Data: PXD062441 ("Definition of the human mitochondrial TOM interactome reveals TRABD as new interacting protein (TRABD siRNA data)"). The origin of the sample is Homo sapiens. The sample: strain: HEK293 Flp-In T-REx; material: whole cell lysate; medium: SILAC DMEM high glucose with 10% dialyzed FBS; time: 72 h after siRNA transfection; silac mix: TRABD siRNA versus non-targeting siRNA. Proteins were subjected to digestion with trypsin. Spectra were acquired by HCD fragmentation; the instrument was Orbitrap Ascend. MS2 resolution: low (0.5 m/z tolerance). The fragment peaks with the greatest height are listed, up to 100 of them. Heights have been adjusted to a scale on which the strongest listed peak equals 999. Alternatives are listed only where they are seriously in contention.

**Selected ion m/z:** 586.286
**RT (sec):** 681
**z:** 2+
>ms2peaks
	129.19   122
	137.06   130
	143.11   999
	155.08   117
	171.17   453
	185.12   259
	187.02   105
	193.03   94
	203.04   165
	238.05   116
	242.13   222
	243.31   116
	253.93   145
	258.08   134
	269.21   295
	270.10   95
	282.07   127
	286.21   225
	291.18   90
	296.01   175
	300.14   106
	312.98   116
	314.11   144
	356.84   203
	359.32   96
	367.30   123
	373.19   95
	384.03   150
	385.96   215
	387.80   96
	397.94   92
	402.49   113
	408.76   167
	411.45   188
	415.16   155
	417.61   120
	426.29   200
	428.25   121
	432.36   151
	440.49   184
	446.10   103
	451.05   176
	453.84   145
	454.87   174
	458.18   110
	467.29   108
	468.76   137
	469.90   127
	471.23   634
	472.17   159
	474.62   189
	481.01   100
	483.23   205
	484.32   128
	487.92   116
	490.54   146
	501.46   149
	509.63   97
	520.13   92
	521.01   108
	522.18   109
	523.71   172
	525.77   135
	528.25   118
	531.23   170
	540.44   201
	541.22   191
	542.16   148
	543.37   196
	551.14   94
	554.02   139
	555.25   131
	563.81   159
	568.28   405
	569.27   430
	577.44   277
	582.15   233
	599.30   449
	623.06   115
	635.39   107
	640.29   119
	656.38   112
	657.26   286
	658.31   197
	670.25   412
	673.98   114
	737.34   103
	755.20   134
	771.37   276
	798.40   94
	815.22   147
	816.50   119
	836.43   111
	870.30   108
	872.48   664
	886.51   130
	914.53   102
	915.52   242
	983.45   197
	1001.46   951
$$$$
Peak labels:
155.08 → y1 +K(+8)
269.21 → y2 +N
471.23 → y4 +SD
599.30 → y5 +Q
670.25 → y6 +A
771.37 → y7 +T
872.48 → y8 +T
1001.46 → y9 +E
171.17 → b2 +AV
300.14 → b3 +E
983.45 → y9-H2O
282.07 → b3-H2O
143.11 → a2
373.19 → a4
577.44 → parent-H2O++
472.17 → y4 13C
Top candidate: AVETTAQSDNK(+8), probability 0.99
Elemental formula: C40[13C]6H78N12[15N]2O21; Calculated monoisotopic mass: 1170.5608 Da; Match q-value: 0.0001; Protein match: V-type proton ATPase catalytic subunit A (ATP6V1A, P38606); Residues: 554-564; Protein's organism: Homo sapiens; Order taken from the database: A1-V2, S8-D9